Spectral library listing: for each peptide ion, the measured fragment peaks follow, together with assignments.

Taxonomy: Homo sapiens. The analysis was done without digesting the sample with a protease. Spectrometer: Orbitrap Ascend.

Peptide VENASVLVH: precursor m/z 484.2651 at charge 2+
110.071 26 imm(H)
120.081 7
129.102 20
136.076 48
156.077 84 y1
161.092 11
181.061 20
182.081 7
183.113 8
184.074 9
188.071 7
199.072 16
201.124 82 a2
217.082 56
219.113 36
226.083 9
229.118 36 b2
230.150 9
245.077 32
255.145 20 y2
265.119 15
267.117 17
269.161 14
272.161 12
296.161 10
343.161 8 b3
354.177 8
362.740 17
365.183 12
368.230 19 y3
408.200 7
418.256 10
427.260 7
431.262 10
465.209 8
466.147 8
467.259 9
467.298 11 y4
494.227 9
495.329 22
497.248 13
512.235 30
554.330 22 y5
583.270 12 b6-NH3
587.305 14
610.332 9
623.425 12
625.367 17 y6
661.332 7
672.323 34
676.346 42
700.389 18
722.386 10 y7-NH3
724.472 18
730.343 8
739.412 90 y7
748.365 21
805.386 22
806.339 21
813.475 10
819.401 14
868.451 19 y8
950.529 13
968.542 100
Confidence: confident

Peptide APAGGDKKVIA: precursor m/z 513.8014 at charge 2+
110.071 32
112.051 10
129.102 7
136.062 3
136.076 7
141.102 11 a2
152.057 4
161.092 4
169.098 4 b2
177.087 7
185.165 3
189.088 3
197.128 2
203.140 6 y2
226.155 4
235.120 3
240.135 5 b3
316.178 4
334.188 6
364.199 3
377.219 4
398.168 4 internal PAGGD
403.684 3
412.736 4 b9^2
429.757 3 y9^2
430.301 3 y4
432.113 3
433.759 15
439.767 3
442.881 3
446.210 5
455.280 9
460.207 4
471.247 8
495.728 3
496.480 3
504.290 5
574.228 9
612.279 7
656.371 5
680.414 3
695.314 4
698.420 9
731.328 4
749.334 38
769.458 9 y8-H2O
787.468 4 y8
824.465 9 b9
829.494 21
830.414 3
832.370 22
845.373 7
850.383 22
858.506 11 y9
889.407 14
901.398 14
906.517 5
927.470 30
928.563 16
937.548 46 b10
955.558 60 y10
1008.587 8
1026.455 9
1026.605 100
Confidence: confident

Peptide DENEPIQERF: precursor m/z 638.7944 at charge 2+
110.071 5
120.081 7 imm(F)
129.102 3
136.076 4
165.055 3
166.087 6 y1
181.061 4
182.081 4
183.149 2
185.056 3
188.071 2
199.072 3
201.124 3
203.082 2
216.098 5 internal EN-CO
217.082 12 a2
221.092 2
226.082 9 internal EN-H2O
227.066 2 b2-H2O
231.097 2
239.114 2
244.093 9 internal EN
245.077 11 b2
277.118 4
319.140 2
322.188 4 y2
339.203 1 internal PIQ
341.109 2 b3-H2O
359.120 7 b3
373.135 2 internal ENE
401.131 2
448.182 1
451.230 9 y3
460.166 2 a4
471.136 3 b4-NH3
472.270 15
480.124 1
488.162 6 b4
498.748 3
548.245 2
579.287 12 y4
582.396 1
603.250 2
621.239 2
624.348 2 internal PIQER
642.356 3
645.201 2
692.373 5 y5
713.421 3
761.167 2
772.403 3 y6-NH3
789.426 100 y6
812.488 4
900.457 2 y7-H2O
918.469 7 y7
957.428 1
1015.493 4 y8-NH3
1032.508 16 y8
1139.500 4
1172.541 3
1173.525 2
1227.420 2
1258.547 8
1276.530 14
Confidence: confident

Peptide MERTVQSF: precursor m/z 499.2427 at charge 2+
110.071 18
120.081 54 imm(F)
129.102 7
136.076 20
165.055 16
166.086 42 y1
182.081 29
188.071 3
199.072 6
207.113 10
215.139 11
216.098 4 internal QS
217.082 11
225.099 7
233.096 4 a2
235.108 6 y2-H2O
240.134 4
243.134 7
245.077 9
253.118 37 y2
267.109 4
283.128 12
293.113 7
309.158 5 b5^2
317.671 5
354.132 4
357.155 4
363.166 5 y3-H2O
380.147 70
397.174 5
408.722 6
417.191 5 b3
440.179 4
448.180 8
477.197 3
481.726 5
518.240 6 b4
550.336 14
573.280 4
589.313 30 a5
606.300 4
614.327 5
617.307 40 b5
634.335 5
653.326 8
687.395 22
701.360 5
714.401 4
717.371 15 a6
720.368 4 y6-NH3
737.393 5 y6
745.367 100 b6
754.397 12
781.309 5
787.375 4
794.414 3
804.405 11 a7
814.391 10 b7-H2O
815.379 8 b7-NH3
832.401 33 b7
860.454 6
866.435 15 y7
979.490 15
997.509 26
Confidence: confident

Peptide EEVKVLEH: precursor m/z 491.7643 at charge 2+
110.071 13 imm(H)
120.081 2
129.102 15
133.086 2
135.034 3
136.062 2
136.076 5
156.077 36 y1
165.055 2
173.129 3
182.081 5
183.113 2
184.073 1
195.077 3
201.124 2
213.087 4
217.082 2
228.171 4
229.155 2
231.097 9 a2
239.150 1
241.082 10 b2-H2O
249.098 4
259.092 11 b2
267.109 6 y2-H2O
285.119 7 y2
304.674 2 y5-NH3^2
313.188 4 y5^2
331.099 7
358.162 2 b3
398.203 5 y3
410.250 10
418.238 3 y7-H2O^2
455.179 1
470.298 4 internal KVLE
473.186 2
474.178 2
474.215 4
474.260 1
488.310 2
497.272 14 y4
539.320 2
549.304 2
567.315 10 b5-H2O
569.367 3
579.279 2
625.367 18 y5
639.239 3
678.347 2
680.401 2 b6-H2O
685.362 2
698.410 2 b6
724.435 28 y6
800.384 1
809.446 4 b7-H2O
816.409 3
817.396 2
827.453 5 b7
865.332 3
914.207 1
946.499 8
964.510 100
982.514 54
983.439 22
Confidence: confident

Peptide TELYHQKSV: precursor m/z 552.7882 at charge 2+
110.072 8 imm(H)
112.051 4
116.071 11
120.081 9
129.102 9
132.102 4
135.035 7
136.076 14 imm(Y)
140.071 5
159.114 4
165.055 3
167.082 3
171.113 3
182.082 9
185.093 6
187.072 3
187.108 56 y2-H2O
203.103 37 a2
205.119 8 y2
231.098 23 b2
240.135 5
266.125 5
277.139 13
289.140 9
333.215 4 y3
344.183 5 b3
370.188 7
386.691 4 b6^2
395.693 4
409.671 7
414.216 5 internal LYH
415.203 10
438.243 3
442.101 4
444.245 4 y4-NH3
450.722 4
461.273 4 y4
471.215 5
472.092 3
478.237 5
481.755 8
487.239 4
495.753 9
501.106 4
526.226 4
534.235 4
598.333 13 y5
625.273 4
670.371 7
761.394 16 y6
772.361 9 b6
818.335 18
847.409 8
870.398 5
874.479 49 y7
890.445 29
900.456 9 b7
918.445 68
922.413 5
933.360 7
987.493 22 b8
1085.458 12
1086.562 32
1104.585 100
Confidence: confident